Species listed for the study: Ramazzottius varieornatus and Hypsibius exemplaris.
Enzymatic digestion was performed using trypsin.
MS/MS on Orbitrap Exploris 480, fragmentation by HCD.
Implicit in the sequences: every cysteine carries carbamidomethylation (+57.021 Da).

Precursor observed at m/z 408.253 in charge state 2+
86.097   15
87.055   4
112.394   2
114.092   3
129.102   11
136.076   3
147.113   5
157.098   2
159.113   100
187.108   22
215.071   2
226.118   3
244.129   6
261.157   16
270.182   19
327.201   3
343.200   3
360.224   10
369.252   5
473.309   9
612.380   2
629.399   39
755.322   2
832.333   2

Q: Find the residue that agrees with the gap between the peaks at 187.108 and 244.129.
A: With a residue mass of 57.021, glycine (G) matches the gap of 57.021.

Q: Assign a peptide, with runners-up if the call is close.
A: SVGVIVNK
Est. probability: 99%

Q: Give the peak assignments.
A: a2+ at 159.11 | y6+ at 629.40 | b2+ at 187.11 | GVI internal at 270.18 | y2+ at 261.16 | Imm-L/I at 86.10 | y1-H2O+ at 129.10 | y3+ at 360.22 | y4+ at 473.31 | b3+ at 244.13 | VGVI internal at 369.25 | y1+ at 147.11 | Imm-N at 87.06 | b4+ at 343.20 | IVN internal at 327.20 | b3-H2O+ at 226.12 | VG internal at 157.10 | y6-NH3+ at 612.38

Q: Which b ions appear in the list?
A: b2, b3 and b4.

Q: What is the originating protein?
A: Large ribosomal subunit protein eL21 (BV898_17559, A0A9X6NMH6, Hypsibius exemplaris), residues 71 to 78.